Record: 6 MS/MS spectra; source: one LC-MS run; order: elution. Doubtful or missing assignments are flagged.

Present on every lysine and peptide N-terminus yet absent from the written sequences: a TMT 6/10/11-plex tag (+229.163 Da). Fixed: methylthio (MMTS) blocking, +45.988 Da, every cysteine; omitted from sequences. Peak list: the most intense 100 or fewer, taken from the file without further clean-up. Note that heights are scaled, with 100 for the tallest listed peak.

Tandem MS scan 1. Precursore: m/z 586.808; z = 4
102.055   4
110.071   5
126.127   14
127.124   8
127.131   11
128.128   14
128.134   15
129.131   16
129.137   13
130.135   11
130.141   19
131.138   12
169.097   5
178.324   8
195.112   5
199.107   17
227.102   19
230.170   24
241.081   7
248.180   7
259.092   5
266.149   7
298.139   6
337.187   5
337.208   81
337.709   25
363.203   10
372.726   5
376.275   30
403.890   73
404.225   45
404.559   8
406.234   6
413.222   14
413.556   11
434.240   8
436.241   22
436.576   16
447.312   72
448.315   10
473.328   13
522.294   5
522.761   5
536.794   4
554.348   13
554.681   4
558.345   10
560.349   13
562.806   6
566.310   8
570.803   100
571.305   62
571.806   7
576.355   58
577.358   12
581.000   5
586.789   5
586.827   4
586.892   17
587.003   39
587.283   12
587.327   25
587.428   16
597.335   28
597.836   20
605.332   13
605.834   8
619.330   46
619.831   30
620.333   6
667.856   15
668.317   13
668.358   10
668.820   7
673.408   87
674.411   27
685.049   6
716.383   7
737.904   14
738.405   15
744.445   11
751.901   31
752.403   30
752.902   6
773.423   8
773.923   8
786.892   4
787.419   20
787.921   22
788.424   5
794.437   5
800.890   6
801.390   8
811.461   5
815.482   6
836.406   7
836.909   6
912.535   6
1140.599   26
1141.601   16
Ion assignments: 376.275 y1, 447.312 y2, 576.355 y3, 673.408 y4, 337.208 y4++, 744.445 y5, 372.726 y5++, 815.482 y6, 912.535 y7, 811.461 b6, 406.234 b6++, 668.317 b10++, 800.890 b13++, 836.406 b14++, 558.345 y3-H2O, 794.437 b6-NH3, 1140.599 b9-H3PO4, 570.803 b9-H3PO4++, 619.330 b10-H3PO4++, 667.856 b11-H3PO4++, 716.383 b12-H3PO4++, 751.901 b13-H3PO4++, 787.419 b14-H3PO4++, 169.097 internal-PA, 195.112 internal-PP, 199.107 internal-PE-CO, 227.102 internal-PE, 266.149 internal-PPA, 298.139 internal-APE, 337.187 internal-PPAA, 363.203 internal-PPPA, 434.240 internal-PPPAA, 102.055 Imm-E, 230.170 whole tag, 126.127 reporter ion, 127.124 reporter ion, 127.131 reporter ion, 128.128 reporter ion, 128.134 reporter ion, 129.131 reporter ion, 129.137 reporter ion, 130.135 reporter ion, 130.141 reporter ion, 131.138 reporter ion, 337.709 y4++ iso1, 448.315 y2 iso1, 571.305 b9-H3PO4++ iso1, 571.806 b9-H3PO4++ iso2, 577.358 y3 iso1, 619.831 b10-H3PO4++ iso1, 620.333 b10-H3PO4++ iso2, 668.358 b11-H3PO4++ iso1, 668.820 b10++ iso1, 674.411 y4 iso1, 752.403 b13-H3PO4++ iso1, 752.902 b13-H3PO4++ iso2, 787.921 b14-H3PO4++ iso1, 788.424 b14-H3PO4++ iso2, 801.390 b13++ iso1, 836.909 b14++ iso1, 1141.601 b9-H3PO4 iso1
Potential peptides: {"RSPGPSPYS[Phospho]PPPAAPEAK": "very high"}
PTMs: phosphorylation on S9
Cleavage: one end was not made by the enzyme

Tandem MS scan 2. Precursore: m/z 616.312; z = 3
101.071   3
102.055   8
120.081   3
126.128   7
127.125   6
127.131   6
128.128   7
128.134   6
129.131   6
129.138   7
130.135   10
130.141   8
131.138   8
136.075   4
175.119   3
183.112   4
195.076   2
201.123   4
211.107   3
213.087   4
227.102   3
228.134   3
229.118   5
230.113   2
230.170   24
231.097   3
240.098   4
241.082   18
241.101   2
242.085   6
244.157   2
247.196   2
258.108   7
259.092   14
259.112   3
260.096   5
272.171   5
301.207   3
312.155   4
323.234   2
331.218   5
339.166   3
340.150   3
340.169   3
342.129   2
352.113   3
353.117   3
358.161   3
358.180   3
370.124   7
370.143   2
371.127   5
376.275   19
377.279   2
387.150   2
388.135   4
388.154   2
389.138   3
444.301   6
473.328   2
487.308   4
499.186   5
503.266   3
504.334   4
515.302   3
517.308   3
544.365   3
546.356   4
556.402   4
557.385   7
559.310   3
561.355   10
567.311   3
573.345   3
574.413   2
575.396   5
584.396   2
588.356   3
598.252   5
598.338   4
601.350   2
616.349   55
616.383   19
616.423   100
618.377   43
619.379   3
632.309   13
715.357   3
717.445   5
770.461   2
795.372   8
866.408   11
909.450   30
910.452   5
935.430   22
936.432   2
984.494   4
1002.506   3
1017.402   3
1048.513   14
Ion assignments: 376.275 y1, 504.334 y2, 561.355 y3, 618.377 y4, 717.445 y5, 503.266 b3, 632.309 b4, 795.372 b5, 866.408 b6, 487.308 y2-NH3, 244.157 y2-NH3++, 601.350 y4-NH3, 101.071 Imm-Q, 102.055 Imm-E, 136.075 Imm-Y, 230.170 whole tag, 126.128 reporter ion, 127.125 reporter ion, 127.131 reporter ion, 128.128 reporter ion, 128.134 reporter ion, 129.131 reporter ion, 129.138 reporter ion, 130.135 reporter ion, 130.141 reporter ion, 131.138 reporter ion, 377.279 y1 iso1, 619.379 y4 iso1
Potential peptides: {"DTGEYACLVGGQK picked at isotope +2": "very high"}
PTMs: only the fixed ones
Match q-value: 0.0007

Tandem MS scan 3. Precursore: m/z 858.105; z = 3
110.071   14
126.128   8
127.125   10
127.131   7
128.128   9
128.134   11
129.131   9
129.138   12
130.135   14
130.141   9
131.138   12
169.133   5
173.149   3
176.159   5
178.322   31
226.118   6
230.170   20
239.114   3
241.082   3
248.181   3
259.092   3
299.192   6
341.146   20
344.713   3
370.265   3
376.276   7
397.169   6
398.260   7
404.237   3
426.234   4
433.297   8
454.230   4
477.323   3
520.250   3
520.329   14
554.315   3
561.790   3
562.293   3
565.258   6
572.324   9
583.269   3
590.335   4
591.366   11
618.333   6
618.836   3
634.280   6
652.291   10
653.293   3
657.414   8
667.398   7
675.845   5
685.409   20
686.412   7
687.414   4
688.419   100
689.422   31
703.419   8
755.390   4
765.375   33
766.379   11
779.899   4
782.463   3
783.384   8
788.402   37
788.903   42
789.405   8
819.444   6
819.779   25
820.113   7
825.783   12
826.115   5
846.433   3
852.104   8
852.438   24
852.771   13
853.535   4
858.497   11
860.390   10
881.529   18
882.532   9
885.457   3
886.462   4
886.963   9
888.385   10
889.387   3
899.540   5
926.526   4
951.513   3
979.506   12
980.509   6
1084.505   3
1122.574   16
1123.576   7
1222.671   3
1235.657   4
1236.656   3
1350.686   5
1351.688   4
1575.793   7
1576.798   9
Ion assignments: 376.276 y1, 477.323 y2, 591.366 y3, 688.419 y4, 344.713 y4++, 852.104 prec-NH3+++, 230.170 whole tag, 126.128 reporter ion, 127.125 reporter ion, 127.131 reporter ion, 128.128 reporter ion, 128.134 reporter ion, 129.131 reporter ion, 129.138 reporter ion, 130.135 reporter ion, 130.141 reporter ion, 131.138 reporter ion, 689.422 y4 iso1, 852.438 prec-NH3+++ iso1, 852.771 prec-NH3+++ iso2
Potential peptides: {"VFLRPS[Phospho]PEDEAIYGPNTK picked at isotope +1": "very low"}

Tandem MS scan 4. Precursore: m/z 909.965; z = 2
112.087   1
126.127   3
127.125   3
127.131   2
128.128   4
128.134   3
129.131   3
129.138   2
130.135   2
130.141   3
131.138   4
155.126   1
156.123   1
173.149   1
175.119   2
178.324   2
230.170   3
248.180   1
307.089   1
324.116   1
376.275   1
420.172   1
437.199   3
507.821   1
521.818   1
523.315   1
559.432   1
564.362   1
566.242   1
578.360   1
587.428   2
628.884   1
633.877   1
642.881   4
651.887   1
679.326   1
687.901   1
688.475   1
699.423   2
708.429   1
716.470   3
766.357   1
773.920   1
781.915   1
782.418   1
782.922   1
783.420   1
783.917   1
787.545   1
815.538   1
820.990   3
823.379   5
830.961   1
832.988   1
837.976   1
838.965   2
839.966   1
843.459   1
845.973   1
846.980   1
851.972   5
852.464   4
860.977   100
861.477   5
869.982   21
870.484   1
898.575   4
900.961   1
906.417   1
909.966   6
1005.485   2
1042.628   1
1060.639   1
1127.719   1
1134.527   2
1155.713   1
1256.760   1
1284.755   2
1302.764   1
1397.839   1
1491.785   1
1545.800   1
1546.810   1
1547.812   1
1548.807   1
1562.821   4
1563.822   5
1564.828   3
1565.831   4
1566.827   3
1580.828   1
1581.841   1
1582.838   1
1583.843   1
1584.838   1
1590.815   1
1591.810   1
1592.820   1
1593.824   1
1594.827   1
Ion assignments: 175.119 y1, 324.116 y2, 437.199 y3, 566.242 y4, 679.326 y5, 587.428 b1, 716.470 b2, 815.538 b3, 307.089 y2-NH3, 420.172 y3-NH3, 906.417 y8-H3PO4, 1005.485 y9-H3PO4, 1134.527 y10-H3PO4, 898.575 b4-H2O, 1042.628 b6-H3PO4, 521.818 b6-H3PO4++, 1155.713 b7-H3PO4, 578.360 b7-H3PO4++, 1284.755 b8-H3PO4, 642.881 b8-H3PO4++, 1397.839 b9-H3PO4, 699.423 b9-H3PO4++, 773.920 b10-H3PO4++, 559.432 a1, 688.475 a2, 787.545 a3, 860.977 prec-H3PO4++, 900.961 prec-H2O++, 909.966 prec++, 112.087 Imm-R-NH3, 230.170 whole tag, 126.127 reporter ion, 127.125 reporter ion, 127.131 reporter ion, 128.128 reporter ion, 128.134 reporter ion, 129.131 reporter ion, 129.138 reporter ion, 130.135 reporter ion, 130.141 reporter ion, 131.138 reporter ion, 861.477 prec-H3PO4++ iso1
Potential peptides: {"KEVTGS[Phospho]IQ[Deamidated]LCR": "high"}
PTMs: phosphorylation on S6 and deamidation on Q8

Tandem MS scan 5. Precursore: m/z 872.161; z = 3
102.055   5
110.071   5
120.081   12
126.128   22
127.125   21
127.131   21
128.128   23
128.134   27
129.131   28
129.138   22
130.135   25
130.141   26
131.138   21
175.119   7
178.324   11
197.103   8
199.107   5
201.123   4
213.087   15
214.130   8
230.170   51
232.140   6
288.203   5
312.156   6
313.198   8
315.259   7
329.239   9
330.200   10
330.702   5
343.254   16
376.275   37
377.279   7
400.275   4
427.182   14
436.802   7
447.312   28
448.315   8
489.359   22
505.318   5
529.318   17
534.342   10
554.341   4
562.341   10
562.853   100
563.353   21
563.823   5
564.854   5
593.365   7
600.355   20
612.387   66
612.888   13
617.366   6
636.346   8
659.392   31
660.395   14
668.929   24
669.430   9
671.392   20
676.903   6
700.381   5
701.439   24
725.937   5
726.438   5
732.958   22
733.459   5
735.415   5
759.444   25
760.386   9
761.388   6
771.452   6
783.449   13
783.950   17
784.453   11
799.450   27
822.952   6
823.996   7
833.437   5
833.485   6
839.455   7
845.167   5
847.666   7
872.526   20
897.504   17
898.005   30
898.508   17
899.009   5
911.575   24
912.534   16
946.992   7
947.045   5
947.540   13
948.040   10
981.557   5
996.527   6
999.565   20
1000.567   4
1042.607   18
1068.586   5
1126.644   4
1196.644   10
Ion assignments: 376.275 y1, 489.359 y2, 701.439 y4, 911.575 y6, 534.342 y7++, 562.853 y8++, 612.387 y9++, 668.929 y10++, 732.958 y11++, 343.254 b1, 400.275 b2, 529.318 b3, 600.355 b4, 671.392 b5, 799.450 b6, 912.534 b7, 999.565 b8, 554.341 y8-NH3++, 981.557 b8-H2O, 996.527 b17-NH3++, 315.259 a1, 771.452 a6, 201.123 internal-LS, 213.087 internal-PD, 214.130 internal-GR, 313.198 internal-VGR, 102.055 Imm-E, 230.170 whole tag, 126.128 reporter ion, 127.125 reporter ion, 127.131 reporter ion, 128.128 reporter ion, 128.134 reporter ion, 129.131 reporter ion, 129.138 reporter ion, 130.135 reporter ion, 130.141 reporter ion, 131.138 reporter ion, 377.279 y1 iso1, 563.353 y8++ iso1, 612.888 y9++ iso1, 669.430 y10++ iso1, 733.459 y11++ iso1, 1000.567 b8 iso1
Potential peptides: {"LGEAAQLSCQIVGRPLPDIK picked at isotope +2": "very high"}
PTMs: only the fixed ones
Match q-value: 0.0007

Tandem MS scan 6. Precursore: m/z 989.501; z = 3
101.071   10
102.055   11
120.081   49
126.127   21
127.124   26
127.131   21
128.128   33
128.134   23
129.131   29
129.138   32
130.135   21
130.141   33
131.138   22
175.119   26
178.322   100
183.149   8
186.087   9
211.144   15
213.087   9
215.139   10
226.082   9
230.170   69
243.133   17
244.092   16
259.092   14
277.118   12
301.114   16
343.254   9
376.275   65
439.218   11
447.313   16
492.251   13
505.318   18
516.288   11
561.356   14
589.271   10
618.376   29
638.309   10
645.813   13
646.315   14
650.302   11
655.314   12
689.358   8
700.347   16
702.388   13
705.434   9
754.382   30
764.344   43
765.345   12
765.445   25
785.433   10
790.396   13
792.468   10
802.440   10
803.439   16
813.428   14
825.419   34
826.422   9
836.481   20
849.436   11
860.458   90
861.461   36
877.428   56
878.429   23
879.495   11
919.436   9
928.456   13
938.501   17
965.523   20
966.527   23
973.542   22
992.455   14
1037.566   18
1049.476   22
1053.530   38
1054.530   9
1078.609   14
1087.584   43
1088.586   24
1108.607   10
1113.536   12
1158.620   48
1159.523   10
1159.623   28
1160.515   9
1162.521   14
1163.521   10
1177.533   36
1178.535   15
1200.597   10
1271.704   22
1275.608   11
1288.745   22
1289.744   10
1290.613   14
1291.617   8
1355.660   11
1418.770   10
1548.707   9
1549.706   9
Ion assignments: 175.119 y1, 516.288 y4, 702.388 y6, 803.439 y7, 860.458 y8, 973.542 y9, 1087.584 y10, 1158.620 y11, 1271.704 y12, 1418.770 y13, 650.302 b4, 764.344 b5, 877.428 b6, 992.455 b7, 1049.476 b8, 1177.533 b9, 1290.613 b10, 1548.707 b12, 785.433 y7-H2O, 700.347 b5-CH4SO, 813.428 b6-CH4SO, 928.456 b7-CH4SO, 1113.536 b9-CH4SO, 1159.523 b9-H2O, 1355.660 b11-CH4SO, 849.436 a6, 301.114 internal-N[Deamidated]GQ, 101.071 Imm-Q, 102.055 Imm-E, 120.081 Imm-F, 230.170 whole tag, 126.127 reporter ion, 127.124 reporter ion, 127.131 reporter ion, 128.128 reporter ion, 128.134 reporter ion, 129.131 reporter ion, 129.138 reporter ion, 130.135 reporter ion, 130.141 reporter ion, 131.138 reporter ion, 765.345 b5 iso1, 861.461 y8 iso1, 878.429 b6 iso1, 1088.586 y10 iso1, 1159.623 y11 iso1, 1178.535 b9 iso1, 1291.617 b10 iso1, 1549.706 b12 iso1
Potential peptides: {"M[Oxidation]GSENLN[Deamidated]GQLEEFLANIGTSVQNVR": "high"}
PTMs: oxidation on M1 and deamidation on N7

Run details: Sample source (organism): Mus musculus. Sample conditions: strain: C57BL/6J; material: quadriceps muscle; extract: TiO2 phosphopeptide enrichment (acetyl-lysine flow-through); sex: female; mixed groups: young, aged, aged + Corylin, pooled reference. Digested with trypsin. Acquired on Orbitrap Fusion Lumos.